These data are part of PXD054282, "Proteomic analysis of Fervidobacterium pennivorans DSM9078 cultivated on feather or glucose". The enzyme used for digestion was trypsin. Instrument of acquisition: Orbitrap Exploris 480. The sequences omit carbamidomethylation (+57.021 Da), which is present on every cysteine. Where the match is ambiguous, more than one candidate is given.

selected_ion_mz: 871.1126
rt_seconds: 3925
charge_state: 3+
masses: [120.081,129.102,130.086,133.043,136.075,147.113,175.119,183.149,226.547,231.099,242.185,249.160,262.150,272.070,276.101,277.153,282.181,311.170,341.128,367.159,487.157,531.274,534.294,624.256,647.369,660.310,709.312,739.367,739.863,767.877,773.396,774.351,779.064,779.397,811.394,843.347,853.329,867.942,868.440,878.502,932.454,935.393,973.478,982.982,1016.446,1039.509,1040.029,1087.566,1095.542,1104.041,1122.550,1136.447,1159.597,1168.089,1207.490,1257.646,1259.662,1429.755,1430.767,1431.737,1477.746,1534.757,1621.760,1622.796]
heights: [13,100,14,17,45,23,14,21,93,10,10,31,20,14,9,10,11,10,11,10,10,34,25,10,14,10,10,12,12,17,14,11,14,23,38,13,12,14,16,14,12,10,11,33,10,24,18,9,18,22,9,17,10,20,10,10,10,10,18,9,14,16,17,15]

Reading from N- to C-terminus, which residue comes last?
That is lysine (K).

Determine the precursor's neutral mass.
A neutral mass of 2610.316 Da follows from (m/z − 1.00728) × 3.

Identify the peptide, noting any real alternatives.
YLKELTEISGPSGNEDAVREYIK
Confidence in the match: very high
Other possibilities: -

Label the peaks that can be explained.
mz,ion
129.102,y1-H2O
130.086,y1-NH3
136.075,imm Y
147.113,y1
242.185,y2-H2O
249.160,a2
277.153,b2
534.294,b4
647.369,b5
739.367,y13²⁺
739.863,y13²⁺ isotope
767.877,y14²⁺
779.064,y21³⁺
779.397,y21³⁺ isotope
811.394,y15²⁺
867.942,y16²⁺
868.440,y16²⁺ isotope
878.502,y7
932.454,y17²⁺
982.982,y18²⁺
1039.509,y19²⁺
1095.542,y20-NH3²⁺
1104.041,y20²⁺
1168.089,y21²⁺
1477.746,y13
1534.757,y14
1621.760,y15